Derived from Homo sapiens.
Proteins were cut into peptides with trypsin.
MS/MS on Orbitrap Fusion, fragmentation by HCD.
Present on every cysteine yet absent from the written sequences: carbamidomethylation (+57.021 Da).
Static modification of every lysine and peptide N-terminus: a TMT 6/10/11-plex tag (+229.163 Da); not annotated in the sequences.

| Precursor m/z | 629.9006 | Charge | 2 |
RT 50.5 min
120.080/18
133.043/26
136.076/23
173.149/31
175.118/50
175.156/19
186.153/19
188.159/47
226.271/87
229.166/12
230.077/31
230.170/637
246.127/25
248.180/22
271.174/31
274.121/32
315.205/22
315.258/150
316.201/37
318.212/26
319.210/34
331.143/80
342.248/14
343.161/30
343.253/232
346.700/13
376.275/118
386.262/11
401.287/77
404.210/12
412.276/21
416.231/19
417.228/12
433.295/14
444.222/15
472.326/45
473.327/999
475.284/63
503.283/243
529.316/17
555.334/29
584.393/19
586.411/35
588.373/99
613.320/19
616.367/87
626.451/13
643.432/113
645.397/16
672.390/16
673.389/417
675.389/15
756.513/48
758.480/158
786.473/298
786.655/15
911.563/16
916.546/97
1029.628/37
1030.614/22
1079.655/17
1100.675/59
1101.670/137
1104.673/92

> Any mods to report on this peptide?
No, none to report.

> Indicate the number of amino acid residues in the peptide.
Its length is 7 residues.

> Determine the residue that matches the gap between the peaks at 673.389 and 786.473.
Between the peaks lies a gap of 113.084, matching leucine or isoleucine (L/I), for which the residue mass is 113.084.

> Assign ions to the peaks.
133.043 [imm(C(cam))], 230.170 [cleaved tag], 246.127 [int(CI-CO)], 274.121 [int(CI)], 315.258 [a1], 331.143 [int(CIG)], 343.253 [b1], 376.275 [y1], 473.327 [y2], 475.284 [a2], 503.283 [b2], 586.411 [y3], 588.373 [a3], 616.367 [b3], 643.432 [y4], 645.397 [a4], 673.389 [b4], 756.513 [y5], 758.480 [a5], 786.473 [b5], 916.546 [y6]

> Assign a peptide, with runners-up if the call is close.
1) LCIGIPK (confidence 99%)